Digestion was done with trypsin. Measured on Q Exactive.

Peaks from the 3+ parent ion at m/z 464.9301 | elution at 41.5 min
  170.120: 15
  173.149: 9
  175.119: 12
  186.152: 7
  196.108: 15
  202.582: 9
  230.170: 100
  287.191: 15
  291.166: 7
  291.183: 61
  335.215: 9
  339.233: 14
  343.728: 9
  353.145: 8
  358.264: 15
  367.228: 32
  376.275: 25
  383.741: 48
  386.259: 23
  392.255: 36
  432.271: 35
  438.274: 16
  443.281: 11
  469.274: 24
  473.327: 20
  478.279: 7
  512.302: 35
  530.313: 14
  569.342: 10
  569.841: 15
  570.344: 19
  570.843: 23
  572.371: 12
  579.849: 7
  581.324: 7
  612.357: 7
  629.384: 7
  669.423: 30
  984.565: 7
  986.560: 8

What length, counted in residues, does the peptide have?
9 amino acid residues.

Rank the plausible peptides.
(tmt)-GVGS(ph)PPGRK(tmt), 99%

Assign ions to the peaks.
230.170: whole tag, 287.191: b1+, 335.215: y4-NH3++, 343.728: y4++, 358.264: a2+, 376.275: y1+, 383.741: y5-NH3++, 386.259: b2+, 392.255: y5++, 432.271: p-H3PO4+++, 443.281: b3+, 512.302: b4-H3PO4+, 572.371: y3-NH3+, 669.423: y4-NH3+

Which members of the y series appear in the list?
y1, y4 and y5.

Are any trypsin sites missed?
1, on the C-terminal side of R8.

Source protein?
Histone-lysine N-methyltransferase NSD2 (NSD2, O96028), residues 434 to 442.